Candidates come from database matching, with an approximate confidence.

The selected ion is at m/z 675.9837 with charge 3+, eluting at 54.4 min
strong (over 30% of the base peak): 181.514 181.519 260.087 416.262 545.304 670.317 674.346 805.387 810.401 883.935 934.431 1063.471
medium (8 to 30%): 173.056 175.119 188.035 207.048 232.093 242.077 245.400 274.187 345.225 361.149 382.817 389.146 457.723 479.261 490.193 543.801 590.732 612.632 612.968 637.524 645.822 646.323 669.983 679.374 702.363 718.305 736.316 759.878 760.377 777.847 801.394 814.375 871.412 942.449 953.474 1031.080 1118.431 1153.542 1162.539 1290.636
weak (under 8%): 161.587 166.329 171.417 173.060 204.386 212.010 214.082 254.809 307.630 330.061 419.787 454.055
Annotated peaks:
y1: 175.119
y2: 274.187
y3: 345.225
y4: 416.262
y5: 545.304
y6: 674.346
y7: 805.387
y8: 934.431
y9: 1063.471
y10: 1162.539
y11: 1290.636
y11^2: 645.822
y12^2: 702.363
y13^2: 759.878
y14^2: 810.401
y15^2: 883.935
b2: 173.056
b3: 260.087
b7: 736.316
y14-18^2: 801.394
b3-18: 242.077
b4-18: 389.146
b5-18: 490.193
b7-18: 718.305
a3: 232.093
precursor-18^3: 669.983
precursor-17^3: 670.317
y11^2 M+1: 646.323
y13^2 M+1: 760.377
Interpretation: DGSFTDIKVEEMEEAAVR - confident, 99%
Chemical formula: C85H136N22O33S
Error: -3.4 ppm
Cleavages seen: 16 of 17
Protein: Dynein-1-beta heavy chain, flagellar inner arm I1 complex (DHC10, Q9MBF8)

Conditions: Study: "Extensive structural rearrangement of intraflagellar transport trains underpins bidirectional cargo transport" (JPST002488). The sample material stems from Chlamydomonas reinhardtii. The digestion used trypsin. Instrument = Orbitrap Eclipse.